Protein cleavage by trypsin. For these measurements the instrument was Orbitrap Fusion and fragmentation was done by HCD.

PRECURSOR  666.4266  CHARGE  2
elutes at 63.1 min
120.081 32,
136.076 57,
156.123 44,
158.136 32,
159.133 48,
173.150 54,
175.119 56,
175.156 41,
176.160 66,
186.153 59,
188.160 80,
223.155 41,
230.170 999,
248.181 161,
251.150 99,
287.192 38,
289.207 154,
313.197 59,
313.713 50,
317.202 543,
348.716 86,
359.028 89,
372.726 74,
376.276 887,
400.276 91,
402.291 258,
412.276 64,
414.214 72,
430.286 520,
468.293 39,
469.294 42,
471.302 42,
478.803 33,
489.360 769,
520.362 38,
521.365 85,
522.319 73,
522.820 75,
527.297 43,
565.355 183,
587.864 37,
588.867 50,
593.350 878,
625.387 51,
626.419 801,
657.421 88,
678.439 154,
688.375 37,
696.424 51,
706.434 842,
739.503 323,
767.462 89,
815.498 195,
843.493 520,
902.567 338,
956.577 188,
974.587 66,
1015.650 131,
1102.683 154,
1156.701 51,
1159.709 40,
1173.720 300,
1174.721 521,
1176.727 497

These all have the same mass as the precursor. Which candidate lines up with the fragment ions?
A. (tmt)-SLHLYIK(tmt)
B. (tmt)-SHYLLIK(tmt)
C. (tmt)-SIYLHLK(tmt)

C, peptide (tmt)-SIYLHLK(tmt). Match counts for b and y ions: 8 for A, 6 for B and 12 for C.

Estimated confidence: near certain, 99%
Annotation:
136.076: imm Y
223.155: int LH-CO
230.170: tag ion
251.150: int LH
289.207: a1
317.202: b1
376.276: y1
402.291: a2
412.276: b2-H2O
414.214: int YLH
430.286: b2
489.360: y2
527.297: int IYLH
565.355: a3
593.350: b3
626.419: y3
657.421: precursor-H2O^2+
678.439: a4
706.434: b4
739.503: y4
815.498: a5
843.493: b5
902.567: y5
956.577: b6
1015.650: y6